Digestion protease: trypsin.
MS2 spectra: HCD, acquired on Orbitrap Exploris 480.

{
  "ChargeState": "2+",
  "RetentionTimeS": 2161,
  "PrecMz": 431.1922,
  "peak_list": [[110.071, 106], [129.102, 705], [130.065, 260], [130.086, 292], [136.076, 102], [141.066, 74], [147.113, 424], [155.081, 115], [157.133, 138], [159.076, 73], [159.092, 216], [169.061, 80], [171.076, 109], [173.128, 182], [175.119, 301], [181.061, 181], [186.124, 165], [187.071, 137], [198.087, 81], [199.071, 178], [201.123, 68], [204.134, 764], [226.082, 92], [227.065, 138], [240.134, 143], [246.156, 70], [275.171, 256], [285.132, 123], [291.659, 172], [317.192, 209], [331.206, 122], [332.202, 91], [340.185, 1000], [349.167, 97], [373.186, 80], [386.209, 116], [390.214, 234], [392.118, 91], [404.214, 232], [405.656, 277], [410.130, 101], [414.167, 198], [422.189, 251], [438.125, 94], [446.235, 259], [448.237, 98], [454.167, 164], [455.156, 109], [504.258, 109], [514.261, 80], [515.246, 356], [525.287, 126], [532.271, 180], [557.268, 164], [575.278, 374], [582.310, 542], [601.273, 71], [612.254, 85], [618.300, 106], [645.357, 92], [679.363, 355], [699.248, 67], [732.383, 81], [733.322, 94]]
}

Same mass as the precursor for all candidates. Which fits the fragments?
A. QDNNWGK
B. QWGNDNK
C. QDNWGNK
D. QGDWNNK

QDNNWGK, option A. Looking at matched b and y ions, we get 6 for A, 2 for B, 4 for C and 2 for D.

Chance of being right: 90%
Fragment assignments: 129.102 (y1-H2O), 130.086 (y1-NH3), 147.113 (y1), 159.092 (immonium W), 186.124 (y2-H2O), 204.134 (y2), 226.082 (b2-H2O), 227.065 (b2-NH3), 373.186 (y3-NH3), 390.214 (y3), 422.189 (parent-H2O^2), 454.167 (b4-H2O), 455.156 (b4-NH3), 504.258 (y4), 601.273 (y5-NH3), 618.300 (y5), 733.322 (y6)